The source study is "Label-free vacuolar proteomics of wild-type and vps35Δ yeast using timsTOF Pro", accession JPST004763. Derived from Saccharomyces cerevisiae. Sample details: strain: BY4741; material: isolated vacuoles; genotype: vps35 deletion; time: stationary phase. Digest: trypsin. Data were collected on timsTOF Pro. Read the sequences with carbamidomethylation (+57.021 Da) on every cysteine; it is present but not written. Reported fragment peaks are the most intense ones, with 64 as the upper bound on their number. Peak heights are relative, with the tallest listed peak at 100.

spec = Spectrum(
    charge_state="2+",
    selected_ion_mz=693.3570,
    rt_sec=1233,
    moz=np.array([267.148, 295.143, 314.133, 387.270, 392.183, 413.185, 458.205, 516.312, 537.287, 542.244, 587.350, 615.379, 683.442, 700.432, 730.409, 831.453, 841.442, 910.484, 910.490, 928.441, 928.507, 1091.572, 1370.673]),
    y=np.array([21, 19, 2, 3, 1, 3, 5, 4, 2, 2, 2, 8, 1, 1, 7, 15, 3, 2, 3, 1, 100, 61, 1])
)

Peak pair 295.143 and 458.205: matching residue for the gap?
Taking the difference yields 163.062, in agreement with tyrosine (Y), residue mass 163.063.

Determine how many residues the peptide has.
11 residues long.

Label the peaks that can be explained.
{"387.27": "y3 +IVR", "516.31": "y4 +E", "615.38": "y5 +V", "730.41": "y6 +D", "831.45": "y7 +T", "928.51": "y8 +P", "1091.57": "y9 +Y", "295.14": "b2 +FF", "458.21": "b3 +Y", "910.49": "y8-H2O", "537.29": "y9-H2O^2", "267.15": "a2", "314.13": "internal PTD", "542.24": "internal PTDVE"}

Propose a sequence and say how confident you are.
FFYPTDVEIVR - 99%

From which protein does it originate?
Phospholipid-transporting ATPase DNF1 (DNF1, P32660), residues 1402 to 1412.

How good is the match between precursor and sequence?
From the calculated m/z, 693.3586, an error of -2.3 ppm follows.

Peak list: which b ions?
b2 and b3.